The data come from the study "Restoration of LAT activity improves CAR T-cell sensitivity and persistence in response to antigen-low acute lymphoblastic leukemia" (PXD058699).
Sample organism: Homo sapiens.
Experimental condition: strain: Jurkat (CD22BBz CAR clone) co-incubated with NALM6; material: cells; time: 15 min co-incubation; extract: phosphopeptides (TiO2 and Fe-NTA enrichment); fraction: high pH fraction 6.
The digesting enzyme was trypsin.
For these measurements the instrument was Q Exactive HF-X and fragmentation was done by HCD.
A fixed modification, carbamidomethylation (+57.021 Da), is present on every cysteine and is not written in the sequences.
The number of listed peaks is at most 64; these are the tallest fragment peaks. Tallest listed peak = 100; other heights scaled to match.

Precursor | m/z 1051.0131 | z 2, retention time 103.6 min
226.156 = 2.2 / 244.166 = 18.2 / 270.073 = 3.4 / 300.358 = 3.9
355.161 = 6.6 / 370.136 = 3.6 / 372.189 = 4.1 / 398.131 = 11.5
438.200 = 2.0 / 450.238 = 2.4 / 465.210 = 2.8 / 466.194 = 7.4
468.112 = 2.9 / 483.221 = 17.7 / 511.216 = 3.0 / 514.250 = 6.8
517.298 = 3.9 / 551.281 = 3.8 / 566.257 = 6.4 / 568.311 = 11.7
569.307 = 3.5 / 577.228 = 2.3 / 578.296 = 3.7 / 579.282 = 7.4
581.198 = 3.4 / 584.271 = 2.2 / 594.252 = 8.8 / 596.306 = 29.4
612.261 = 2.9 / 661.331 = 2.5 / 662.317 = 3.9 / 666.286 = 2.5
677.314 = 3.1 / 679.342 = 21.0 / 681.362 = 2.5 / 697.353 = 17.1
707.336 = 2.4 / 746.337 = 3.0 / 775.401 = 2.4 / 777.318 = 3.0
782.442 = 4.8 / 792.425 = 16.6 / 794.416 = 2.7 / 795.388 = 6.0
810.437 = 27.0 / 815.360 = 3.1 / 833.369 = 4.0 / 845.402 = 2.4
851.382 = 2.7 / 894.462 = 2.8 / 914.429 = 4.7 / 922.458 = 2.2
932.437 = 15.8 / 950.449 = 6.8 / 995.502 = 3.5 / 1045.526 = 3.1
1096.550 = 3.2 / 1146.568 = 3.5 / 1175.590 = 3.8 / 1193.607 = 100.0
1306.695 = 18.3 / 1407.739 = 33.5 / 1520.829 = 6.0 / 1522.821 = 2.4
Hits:
* LS(+79.97)GDQITLPTTVDYSSVPK	secure
Modified residues: phosphorylation on S2; Calculated mass: 2100.0028 Da; Error: +4.2 ppm; Explained intensity: 60%; Bond coverage: 10 of 18; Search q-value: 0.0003; Order not fixed by the main ion series: L1-Q5, D13-Y14, S15-V17, P18-K19
Fragment ions: y2-H2O (226.156), y2 (244.166), b4-H3PO4 (355.161), int S(+79.97)GDQ (468.112), b5-H3PO4 (483.221), int PTTVD (514.250), y5 (517.298), b5 (581.198), b6-H3PO4 (596.306), int PTTVDY (677.314), b7-H3PO4 (697.353), b7-H2O (777.318), y7 (795.388), b8-H3PO4 (810.437), y8 (894.462), y9 (995.502), y10 (1096.550), y11-H2O (1175.590), y11 (1193.607), y12 (1306.695), y13 (1407.739), y14 (1520.829)